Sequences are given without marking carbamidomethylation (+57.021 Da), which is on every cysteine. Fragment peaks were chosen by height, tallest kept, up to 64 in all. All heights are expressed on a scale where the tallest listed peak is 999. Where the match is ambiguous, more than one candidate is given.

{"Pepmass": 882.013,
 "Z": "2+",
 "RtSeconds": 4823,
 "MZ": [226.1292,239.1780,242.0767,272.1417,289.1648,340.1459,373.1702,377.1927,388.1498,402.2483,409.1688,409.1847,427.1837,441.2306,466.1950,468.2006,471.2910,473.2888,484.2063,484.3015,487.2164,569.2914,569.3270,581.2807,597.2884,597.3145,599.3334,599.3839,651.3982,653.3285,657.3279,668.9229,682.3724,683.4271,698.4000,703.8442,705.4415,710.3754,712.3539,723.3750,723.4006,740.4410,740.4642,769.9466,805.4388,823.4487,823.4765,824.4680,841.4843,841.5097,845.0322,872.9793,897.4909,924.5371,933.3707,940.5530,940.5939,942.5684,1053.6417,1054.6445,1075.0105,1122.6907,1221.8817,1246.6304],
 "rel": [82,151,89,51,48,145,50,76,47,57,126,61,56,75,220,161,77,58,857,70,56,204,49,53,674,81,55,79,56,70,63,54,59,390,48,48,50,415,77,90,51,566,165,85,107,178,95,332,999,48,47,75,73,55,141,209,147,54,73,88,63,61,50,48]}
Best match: [Gln->pyro-Glu]-QLDSGLLLVTGPLAINR
Estimated confidence: firm, 99%
Mods: cyclisation to pyroglutamate on the N-terminus
Calculated mass: 1761.9989 Da
Intensity explained: 68%
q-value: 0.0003
Peak labels:
289.1648 → y2
340.1459 → b3
373.1702 → internal-LDSG
402.2483 → y3
409.1688 → b4-H2O
427.1837 → b4
466.1950 → b5-H2O
473.2888 → y4
484.2063 → b5
569.2914 → a6
597.2884 → b6
668.9229 → y13++
683.4271 → y6
710.3754 → b7
723.4006 → y7-NH3
740.4410 → y7
769.9466 → y15++
805.4388 → b8-H2O
823.4487 → b8
823.4765 → y8-H2O
824.4680 → y8-NH3
841.4843 → y8
940.5530 → y9
1053.6417 → y10
1054.6445 → y10 isotope

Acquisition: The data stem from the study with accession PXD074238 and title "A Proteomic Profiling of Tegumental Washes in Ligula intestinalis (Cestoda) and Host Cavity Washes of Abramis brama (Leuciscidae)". For digestion, trypsin was used. The peptides were measured on timsTOF Pro.